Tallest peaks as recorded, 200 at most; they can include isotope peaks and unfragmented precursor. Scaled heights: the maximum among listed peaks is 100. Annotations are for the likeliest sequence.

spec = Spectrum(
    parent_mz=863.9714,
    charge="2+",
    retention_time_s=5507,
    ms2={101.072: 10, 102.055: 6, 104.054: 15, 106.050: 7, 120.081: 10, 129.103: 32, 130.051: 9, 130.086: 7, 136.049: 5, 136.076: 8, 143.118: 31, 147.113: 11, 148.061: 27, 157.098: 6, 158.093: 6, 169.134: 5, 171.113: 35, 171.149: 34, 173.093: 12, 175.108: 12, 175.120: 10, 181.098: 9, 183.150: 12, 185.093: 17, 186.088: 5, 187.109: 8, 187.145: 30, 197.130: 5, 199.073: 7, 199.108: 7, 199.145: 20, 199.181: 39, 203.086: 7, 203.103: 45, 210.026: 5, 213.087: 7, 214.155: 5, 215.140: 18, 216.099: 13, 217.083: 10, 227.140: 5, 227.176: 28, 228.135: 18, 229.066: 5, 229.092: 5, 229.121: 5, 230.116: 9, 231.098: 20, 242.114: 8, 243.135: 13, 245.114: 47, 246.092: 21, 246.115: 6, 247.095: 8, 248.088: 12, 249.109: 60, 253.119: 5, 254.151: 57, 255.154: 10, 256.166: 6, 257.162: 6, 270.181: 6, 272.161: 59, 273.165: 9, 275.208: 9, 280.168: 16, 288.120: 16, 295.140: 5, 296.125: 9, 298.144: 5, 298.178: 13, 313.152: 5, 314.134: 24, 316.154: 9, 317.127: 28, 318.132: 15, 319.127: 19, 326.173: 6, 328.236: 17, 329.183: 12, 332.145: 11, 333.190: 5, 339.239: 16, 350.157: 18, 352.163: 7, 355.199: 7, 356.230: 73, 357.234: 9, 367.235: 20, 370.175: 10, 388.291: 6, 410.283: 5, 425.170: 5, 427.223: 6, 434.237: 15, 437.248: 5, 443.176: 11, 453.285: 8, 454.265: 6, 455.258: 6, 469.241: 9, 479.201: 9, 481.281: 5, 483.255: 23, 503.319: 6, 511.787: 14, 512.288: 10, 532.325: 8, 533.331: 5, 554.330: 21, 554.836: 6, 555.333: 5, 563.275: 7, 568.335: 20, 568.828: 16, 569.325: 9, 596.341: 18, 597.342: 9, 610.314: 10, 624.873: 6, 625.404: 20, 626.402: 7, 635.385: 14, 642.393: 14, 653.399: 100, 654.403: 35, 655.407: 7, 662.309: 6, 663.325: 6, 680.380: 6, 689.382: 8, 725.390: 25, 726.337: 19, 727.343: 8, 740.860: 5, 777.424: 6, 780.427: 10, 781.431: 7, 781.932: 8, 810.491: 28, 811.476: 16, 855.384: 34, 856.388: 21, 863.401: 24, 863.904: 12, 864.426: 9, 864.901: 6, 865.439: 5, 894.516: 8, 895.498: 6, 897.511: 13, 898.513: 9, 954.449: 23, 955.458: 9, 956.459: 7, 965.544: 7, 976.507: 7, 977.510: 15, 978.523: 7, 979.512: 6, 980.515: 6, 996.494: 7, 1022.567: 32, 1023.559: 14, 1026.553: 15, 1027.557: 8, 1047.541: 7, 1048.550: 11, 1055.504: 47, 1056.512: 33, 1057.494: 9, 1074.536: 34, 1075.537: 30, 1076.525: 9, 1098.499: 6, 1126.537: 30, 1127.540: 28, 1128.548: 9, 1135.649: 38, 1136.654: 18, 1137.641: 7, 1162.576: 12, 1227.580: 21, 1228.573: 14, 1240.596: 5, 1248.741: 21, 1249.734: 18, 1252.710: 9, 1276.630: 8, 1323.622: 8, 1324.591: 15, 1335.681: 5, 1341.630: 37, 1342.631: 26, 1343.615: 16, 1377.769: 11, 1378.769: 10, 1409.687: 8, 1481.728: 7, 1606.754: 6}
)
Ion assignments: 148.061 (y1); 249.109 (y2); 350.157 (y3); 479.201 (y4); 1074.536 (y11); 257.162 (b3); 356.230 (b4); 453.285 (b5); 554.330 (b6); 653.399 (b7); 894.516 (b10); 965.544 (b11); 1022.567 (b12); 511.787 (b12²⁺); 1135.649 (b13); 568.335 (b13²⁺); 1248.741 (b14); 624.873 (b14²⁺); 1377.769 (b15); 130.051 (y1-H2O); 231.098 (y2-H2O); 332.145 (y3-H2O); 635.385 (b7-H2O); 680.380 (b15-H2O²⁺); 781.932 (b17-NH3²⁺); 328.236 (a4); 625.404 (a7); 216.099 (int. GSA); 228.135 (int. AGV); 242.114 (int. PGS); 254.151 (int. GVP); 280.168 (int. VPT-H2O); 298.178 (int. VPT); 313.152 (int. PGSA); 329.183 (int. SAGL); 355.199 (int. GVPT); 370.175 (int. PGSAG); 483.255 (int. PGSAGL); 102.055 (imm. E); 255.154 (int. GVP+i); 357.234 (b4+i); 512.288 (b12²⁺+i); 555.333 (b6+i); 626.402 (a7+i); 654.403 (b7+i); 655.407 (b7+2i); 1075.537 (y11+i); 1136.654 (b13+i); 1249.734 (b14+i); 1378.769 (b15+i)
Possible identities:
1. KAGVPTVPGSAGLIETTE (high, 90%)
Theoretical neutral mass: 1725.9149 Da; Mass error: +7.7 ppm; Intensity explained: 33%; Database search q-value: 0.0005; Species: Marchantia polymorpha; Precursor neutral mass: 1725.928 Da

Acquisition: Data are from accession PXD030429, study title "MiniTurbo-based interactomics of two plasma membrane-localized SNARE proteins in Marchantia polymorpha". The sample was sourced from Marchantia polymorpha. Proteins were subjected to digestion with trypsin. The measurements used Q Exactive as the mass spectrometer and HCD for fragmentation.